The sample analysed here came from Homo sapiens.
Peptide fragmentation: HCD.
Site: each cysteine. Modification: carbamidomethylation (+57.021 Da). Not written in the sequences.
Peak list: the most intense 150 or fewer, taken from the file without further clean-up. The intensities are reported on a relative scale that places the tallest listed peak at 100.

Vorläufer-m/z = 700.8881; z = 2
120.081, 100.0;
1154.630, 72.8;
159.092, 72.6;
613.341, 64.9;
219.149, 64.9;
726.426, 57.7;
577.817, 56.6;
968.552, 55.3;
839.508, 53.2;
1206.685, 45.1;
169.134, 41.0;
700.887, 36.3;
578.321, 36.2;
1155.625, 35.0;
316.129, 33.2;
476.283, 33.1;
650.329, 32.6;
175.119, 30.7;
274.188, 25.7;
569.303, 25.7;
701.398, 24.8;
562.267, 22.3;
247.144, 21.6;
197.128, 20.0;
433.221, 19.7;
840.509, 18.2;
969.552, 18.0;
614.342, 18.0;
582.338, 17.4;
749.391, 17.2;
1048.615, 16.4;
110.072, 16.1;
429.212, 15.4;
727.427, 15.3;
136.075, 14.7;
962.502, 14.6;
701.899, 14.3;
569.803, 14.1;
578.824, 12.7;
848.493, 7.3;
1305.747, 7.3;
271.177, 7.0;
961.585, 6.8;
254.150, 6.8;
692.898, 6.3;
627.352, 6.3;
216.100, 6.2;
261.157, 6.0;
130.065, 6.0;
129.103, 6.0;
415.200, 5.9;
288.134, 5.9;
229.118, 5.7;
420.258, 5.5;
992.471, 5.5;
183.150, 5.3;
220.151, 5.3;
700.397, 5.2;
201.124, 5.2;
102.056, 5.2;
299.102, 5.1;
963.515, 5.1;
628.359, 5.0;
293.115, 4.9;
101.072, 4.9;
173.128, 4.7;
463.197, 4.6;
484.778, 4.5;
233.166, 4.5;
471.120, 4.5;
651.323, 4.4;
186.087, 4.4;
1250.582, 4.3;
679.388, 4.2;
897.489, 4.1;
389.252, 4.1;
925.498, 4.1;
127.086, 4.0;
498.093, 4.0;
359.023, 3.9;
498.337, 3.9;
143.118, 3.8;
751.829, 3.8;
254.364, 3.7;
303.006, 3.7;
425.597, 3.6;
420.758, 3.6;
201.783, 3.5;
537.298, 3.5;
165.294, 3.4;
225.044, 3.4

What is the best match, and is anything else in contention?
FVWEILHSTIR (99%)

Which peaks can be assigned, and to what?
102.056: imm E; 110.072: imm H; 120.081: imm F; 159.092: imm W; 175.119: y1; 219.149: a2; 220.151: a2+i; 247.144: b2; 271.177: y2-NH3; 288.134: internal WE-CO; 316.129: internal WE; 389.252: y3; 415.200: internal VWE; 420.258: y7^2; 420.758: y7^2+i; 429.212: internal WEI; 433.221: b3; 476.283: y4; 484.778: y8^2; 562.267: b4; 569.303: y9-NH3^2; 569.803: y9-NH3^2+i; 577.817: y9^2; 578.321: y9^2+i; 578.824: y9^2+2i; 613.341: y5; 614.342: y5+i; 627.352: y10^2; 700.887: parent^2; 726.426: y6; 727.427: y6+i; 839.508: y7; 840.509: y7+i; 925.498: b7; 968.552: y8; 969.552: y8+i; 1154.630: y9; 1155.625: y9+i

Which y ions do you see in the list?
y1, y3, y4, y5, y6, y7, y8, y9 and y10.